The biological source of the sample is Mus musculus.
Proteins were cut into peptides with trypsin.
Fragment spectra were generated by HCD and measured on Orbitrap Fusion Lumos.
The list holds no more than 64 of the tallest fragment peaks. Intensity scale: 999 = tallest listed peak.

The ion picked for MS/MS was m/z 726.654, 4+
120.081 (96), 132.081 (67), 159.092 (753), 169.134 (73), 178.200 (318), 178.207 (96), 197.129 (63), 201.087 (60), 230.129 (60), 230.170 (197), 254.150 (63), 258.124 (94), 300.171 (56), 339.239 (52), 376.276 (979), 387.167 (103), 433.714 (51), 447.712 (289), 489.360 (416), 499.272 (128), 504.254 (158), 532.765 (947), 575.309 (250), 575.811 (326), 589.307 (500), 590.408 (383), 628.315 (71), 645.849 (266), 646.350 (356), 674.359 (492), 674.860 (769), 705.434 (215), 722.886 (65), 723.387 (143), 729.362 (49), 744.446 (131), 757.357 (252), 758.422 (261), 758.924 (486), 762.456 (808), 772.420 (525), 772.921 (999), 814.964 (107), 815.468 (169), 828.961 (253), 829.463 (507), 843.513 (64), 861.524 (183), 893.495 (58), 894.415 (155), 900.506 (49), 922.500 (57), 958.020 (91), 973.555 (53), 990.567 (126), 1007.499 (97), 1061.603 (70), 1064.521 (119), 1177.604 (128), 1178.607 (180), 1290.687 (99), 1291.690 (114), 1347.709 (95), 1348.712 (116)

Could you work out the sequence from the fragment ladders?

Neutral mass 2902.587 Da (precursor m/z 726.654, 4+).

y ions read from the C-terminal end; the starting point is water plus a proton (19.018):
y1 376.276: +357.258 = K(+229.16)
y2 489.360: +113.084 = L/I
y3 590.408: +101.048 = T
y4 705.434: +115.026 = D
y5 762.456: +57.022 = G
y6 861.524: +99.068 = V
y7 990.567: +129.043 = E
y8 1061.603: +71.036 = A
The whole peptide (MH+) lies 1841.99 above the last y ion, matching an unread stretch

b series, read from the N-terminus, beginning at a proton (1.007):
b ion 499.272: +498.265 = an unread stretch
b ion 628.315: +129.043 = E
b ion 757.357: +129.042 = E
b ion 894.415: +137.058 = H
b ion 1007.499: +113.084 = L/I
b ion 1064.521: +57.022 = G
b ion 1177.604: +113.083 = L/I
b ion 1290.687: +113.083 = L/I
b ion 1347.709: +57.022 = G

Between the cleavages of b 1347.709 and y 1061.603, by the precursor mass: 495.29 = an unread stretch

Reading, N- to C-terminus: {498.265}EEHLGLLG{495.29}AEVGDTLK[TMT6plex] (unresolved stretches are given as masses). Each L may be isoleucine.

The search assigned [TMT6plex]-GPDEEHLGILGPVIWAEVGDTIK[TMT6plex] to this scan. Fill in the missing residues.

The gap of 498.265 is [TMT6plex]-GPD, calculated 498.264.
The gap of 495.29 is PVIW, calculated 495.285.
The whole peptide comes to 2902.585 Da, against 2902.587 measured.

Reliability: 99%
Peak labels: 376.276 [y1]; 532.765 [b8 2+]; 762.456 [y5]; 674.860 [b11 2+ 13C]; 159.092 [W immonium]; 772.420 [b13 2+]; 589.307 [b9 2+]; 674.359 [b11 2+]; 489.360 [y2]; 590.408 [y3]; 646.350 [b10 2+ 13C]; 447.712 [b6 2+]; 645.849 [b10 2+]; 828.961 [b14 2+]; 757.357 [b5]; 705.434 [y4]; 230.170 [cleaved tag]; 861.524 [y6]; 1178.607 [b9 13C]; 504.254 [b7 2+]; 894.415 [b6]; 744.446 [y5-H2O]; 1177.604 [b9]; 499.272 [b3]; 990.567 [y7]; 1064.521 [b8]; 1348.712 [b11 13C]; 1291.690 [b10 13C]; 387.167 [internal WAE]; 1290.687 [b10]; 1007.499 [b7]; 1347.709 [b11]; 258.124 [internal WA]; 169.134 [internal PV-CO]; 628.315 [b4]; 1061.603 [y8]; 722.886 [b12 2+]; 843.513 [y6-H2O]; 254.150 [internal GPV]; 197.129 [internal PV]; 201.087 [internal AE]; 230.129 [internal WA-CO]; 300.171 [internal IW]; 729.362 [a5]